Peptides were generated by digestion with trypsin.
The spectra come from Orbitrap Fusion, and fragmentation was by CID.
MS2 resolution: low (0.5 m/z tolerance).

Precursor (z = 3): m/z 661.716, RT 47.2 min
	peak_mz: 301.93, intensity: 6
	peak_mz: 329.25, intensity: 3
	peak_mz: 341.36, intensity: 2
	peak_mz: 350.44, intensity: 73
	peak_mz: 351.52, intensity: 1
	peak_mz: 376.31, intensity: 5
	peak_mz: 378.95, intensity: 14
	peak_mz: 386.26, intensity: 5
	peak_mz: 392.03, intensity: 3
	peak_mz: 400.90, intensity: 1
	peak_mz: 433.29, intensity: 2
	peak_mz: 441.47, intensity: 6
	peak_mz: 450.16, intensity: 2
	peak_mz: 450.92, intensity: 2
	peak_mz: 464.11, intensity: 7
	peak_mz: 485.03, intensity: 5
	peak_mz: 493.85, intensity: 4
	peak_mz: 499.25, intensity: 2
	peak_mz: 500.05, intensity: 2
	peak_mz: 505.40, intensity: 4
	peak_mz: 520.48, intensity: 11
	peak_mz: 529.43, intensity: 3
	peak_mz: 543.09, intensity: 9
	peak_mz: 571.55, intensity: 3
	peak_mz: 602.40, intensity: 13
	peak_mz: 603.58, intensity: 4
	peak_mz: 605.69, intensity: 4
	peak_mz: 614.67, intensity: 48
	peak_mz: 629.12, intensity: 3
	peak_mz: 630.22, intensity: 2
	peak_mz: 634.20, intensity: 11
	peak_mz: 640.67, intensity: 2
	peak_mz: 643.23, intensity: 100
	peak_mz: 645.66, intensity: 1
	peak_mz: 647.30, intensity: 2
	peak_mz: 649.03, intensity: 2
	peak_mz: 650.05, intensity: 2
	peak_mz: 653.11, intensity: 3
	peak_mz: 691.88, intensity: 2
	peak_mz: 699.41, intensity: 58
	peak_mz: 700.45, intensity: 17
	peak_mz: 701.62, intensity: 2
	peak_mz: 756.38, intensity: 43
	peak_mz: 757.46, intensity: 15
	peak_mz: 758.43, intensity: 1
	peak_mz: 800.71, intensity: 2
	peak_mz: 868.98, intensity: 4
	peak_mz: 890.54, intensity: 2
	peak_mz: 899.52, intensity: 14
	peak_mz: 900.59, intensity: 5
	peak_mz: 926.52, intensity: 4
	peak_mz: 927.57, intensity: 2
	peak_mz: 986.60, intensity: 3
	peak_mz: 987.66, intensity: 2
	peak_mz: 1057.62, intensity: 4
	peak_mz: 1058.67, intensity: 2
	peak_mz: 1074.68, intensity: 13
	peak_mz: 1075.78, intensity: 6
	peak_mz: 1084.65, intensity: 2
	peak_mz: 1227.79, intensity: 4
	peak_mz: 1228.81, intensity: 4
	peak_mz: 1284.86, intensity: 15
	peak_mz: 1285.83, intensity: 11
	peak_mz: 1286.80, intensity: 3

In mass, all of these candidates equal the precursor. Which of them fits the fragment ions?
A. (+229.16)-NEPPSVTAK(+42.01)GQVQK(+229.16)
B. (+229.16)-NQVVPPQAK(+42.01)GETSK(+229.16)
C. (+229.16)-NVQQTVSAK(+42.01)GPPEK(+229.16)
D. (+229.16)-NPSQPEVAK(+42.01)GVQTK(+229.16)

Result: C, (+229.16)-NVQQTVSAK(+42.01)GPPEK(+229.16). Matched ions (b and y): 4 for A, 4 for B, 23 for C and 4 for D.

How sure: 0.99
Labelled peaks:
350.44 → y4^2 or b4^2
376.31 → y1
378.95 → y5^2
493.85 → b7^2
499.25 → y7^2
505.40 → y2
520.48 → b8-H2O^2
529.43 → b8^2
543.09 → y8^2
602.40 → y3
603.58 → y3+i
614.67 → b9^2
643.23 → y10^2 or b10^2
699.41 → y4 or b4
756.38 → y5
757.46 → y5+i
899.52 → b6
900.59 → b6+i
926.52 → y6
927.57 → y6+i
986.60 → b7
987.66 → b7+i
1057.62 → b8
1058.67 → b8+i
1084.65 → y8
1227.79 → b9
1228.81 → b9+i
1284.86 → y10 or b10